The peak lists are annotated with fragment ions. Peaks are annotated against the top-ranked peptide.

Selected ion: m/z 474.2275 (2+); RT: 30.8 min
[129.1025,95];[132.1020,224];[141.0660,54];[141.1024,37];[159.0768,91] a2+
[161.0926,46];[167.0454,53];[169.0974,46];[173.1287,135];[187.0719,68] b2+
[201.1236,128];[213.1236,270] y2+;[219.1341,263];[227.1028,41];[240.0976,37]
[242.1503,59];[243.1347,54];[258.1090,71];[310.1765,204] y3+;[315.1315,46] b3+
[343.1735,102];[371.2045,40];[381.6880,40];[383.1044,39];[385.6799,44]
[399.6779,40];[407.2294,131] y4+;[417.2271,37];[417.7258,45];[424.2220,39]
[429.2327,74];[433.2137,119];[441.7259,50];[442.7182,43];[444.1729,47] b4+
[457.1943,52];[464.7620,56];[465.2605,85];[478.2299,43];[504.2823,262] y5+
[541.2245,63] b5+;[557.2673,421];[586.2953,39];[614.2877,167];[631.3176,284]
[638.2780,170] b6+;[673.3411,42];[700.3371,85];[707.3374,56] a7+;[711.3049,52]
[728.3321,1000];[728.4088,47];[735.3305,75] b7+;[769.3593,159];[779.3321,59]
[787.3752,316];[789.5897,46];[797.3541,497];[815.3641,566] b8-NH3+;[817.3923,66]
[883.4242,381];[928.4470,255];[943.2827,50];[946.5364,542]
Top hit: GEQEPPPPP [99%]
Elemental formula: C42H62N10O15
Theoretical neutral mass: 946.4396 Da
Error: +0.9 ppm
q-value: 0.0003
Neutral mass: 946.440 Da

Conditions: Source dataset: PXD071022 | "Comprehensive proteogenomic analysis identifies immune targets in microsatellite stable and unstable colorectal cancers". The sample was obtained from Homo sapiens. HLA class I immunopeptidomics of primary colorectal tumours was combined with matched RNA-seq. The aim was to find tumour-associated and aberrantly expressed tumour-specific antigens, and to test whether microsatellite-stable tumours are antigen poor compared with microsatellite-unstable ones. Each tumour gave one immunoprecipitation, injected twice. The samples were not digested with a protease. Measured on Orbitrap Ascend.